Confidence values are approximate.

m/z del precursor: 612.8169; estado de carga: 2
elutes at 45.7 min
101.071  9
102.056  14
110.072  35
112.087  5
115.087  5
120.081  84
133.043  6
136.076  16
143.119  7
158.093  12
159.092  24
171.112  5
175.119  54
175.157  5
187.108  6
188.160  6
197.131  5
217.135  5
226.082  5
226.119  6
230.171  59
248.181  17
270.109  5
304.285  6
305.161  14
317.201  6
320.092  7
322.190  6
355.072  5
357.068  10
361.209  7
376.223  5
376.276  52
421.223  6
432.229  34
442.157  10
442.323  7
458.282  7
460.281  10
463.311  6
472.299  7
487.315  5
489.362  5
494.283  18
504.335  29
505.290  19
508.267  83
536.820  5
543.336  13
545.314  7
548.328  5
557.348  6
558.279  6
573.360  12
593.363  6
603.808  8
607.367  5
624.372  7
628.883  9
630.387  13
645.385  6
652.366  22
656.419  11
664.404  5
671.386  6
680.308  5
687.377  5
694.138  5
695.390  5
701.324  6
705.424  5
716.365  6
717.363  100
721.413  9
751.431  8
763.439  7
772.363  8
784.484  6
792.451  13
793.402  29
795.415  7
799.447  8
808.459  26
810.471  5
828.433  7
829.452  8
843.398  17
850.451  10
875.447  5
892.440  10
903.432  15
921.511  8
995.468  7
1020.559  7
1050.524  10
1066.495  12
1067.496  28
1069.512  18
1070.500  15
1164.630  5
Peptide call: (tmt)-SDIGDWFR (confidence 99%)
PTMs: a TMT 6/10/11-plex tag on the N-terminus
Chemical formula: C53[13C]4H82N13[15N]O16
Theoretical neutral mass: 1223.6138 Da
Error: +4.5 ppm
Matched intensity: 41%
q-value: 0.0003
Neutral mass: 1223.619 Da
Residues the ladder does not order: G4-D5
Ions assigned:
175.119  y1
322.190  y2
508.267  y3
680.308  y5
793.402  y6
317.201  b1
432.229  b2
545.314  b3
717.363  b5
903.432  b6
1050.524  b7
158.093  y1-NH3
305.161  y2-NH3
875.447  a6
603.808  precursor-H2O 2+
112.087  R-NH3 immonium
120.081  F immonium
159.092  W immonium
230.171  intact tag

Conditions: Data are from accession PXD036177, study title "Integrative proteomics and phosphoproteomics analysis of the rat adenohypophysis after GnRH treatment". Sample from Rattus norvegicus. Sample conditions: material: adenohypophysis; multiplexed conditions: negative control and GnRH (gonadorelin) treated. Proteolysis: trypsin. Acquisition details: instrument Q Exactive HF, fragmentation HCD.